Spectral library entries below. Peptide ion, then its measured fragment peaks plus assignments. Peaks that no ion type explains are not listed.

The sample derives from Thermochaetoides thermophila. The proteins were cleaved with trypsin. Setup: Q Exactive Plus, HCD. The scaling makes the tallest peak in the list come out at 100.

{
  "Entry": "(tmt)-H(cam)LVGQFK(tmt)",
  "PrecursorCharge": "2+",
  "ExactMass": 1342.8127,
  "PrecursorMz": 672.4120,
  "Mz": [110.0710, 230.1696, 376.2745, 396.2541, 424.2490, 509.3392, 523.3421, 537.3334, 636.4033, 663.4122, 663.9014, 693.4246, 708.4218, 807.4891, 821.4845, 920.5762, 968.5452],
  "intensity": [27, 100, 30, 20, 51, 8, 16, 39, 35, 6, 6, 6, 70, 79, 14, 64, 7],
  "ann": ["immonium H", "cleaved tag", "y1", "a1", "b1", "a2", "y2", "b2", "b3", "parent-H2O²⁺", "parent-NH3²⁺", "b4", "y4", "y5", "b5", "y6", "b6"]
}
Match confidence: 90%

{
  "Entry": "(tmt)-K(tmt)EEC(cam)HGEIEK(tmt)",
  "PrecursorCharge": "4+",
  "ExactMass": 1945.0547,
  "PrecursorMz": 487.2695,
  "Mz": [102.0548, 110.0711, 159.0761, 187.0710, 215.1386, 230.1697, 243.1333, 244.1570, 309.7042, 358.7386, 376.2747, 381.5381, 400.5454, 423.2596, 443.5596, 471.2660, 481.2527, 482.7679, 483.0183, 503.2747, 505.3172, 524.2677, 571.8043, 600.3154, 618.4016, 664.8365, 721.3795, 729.4338, 747.4448, 804.4661],
  "intensity": [2, 35, 3, 5, 4, 13, 2, 3, 4, 5, 48, 31, 50, 25, 77, 3, 9, 15, 13, 71, 100, 4, 26, 20, 54, 39, 2, 4, 14, 21],
  "ann": ["immonium E", "immonium H", "internal GE-CO", "internal GE", "internal EI-CO", "cleaved tag", "internal EI", "y2-H2O²⁺", "y3²⁺", "b2²⁺", "y1", "b5³⁺", "b6³⁺", "b3²⁺", "b7³⁺", "y6²⁺", "b8³⁺", "parent-H2O⁴⁺", "parent-NH3⁴⁺", "b4²⁺", "y2", "b9³⁺", "b5²⁺", "b6²⁺", "y3", "b7²⁺", "b8²⁺", "y4-H2O", "y4", "y5"]
}
Match confidence: 99%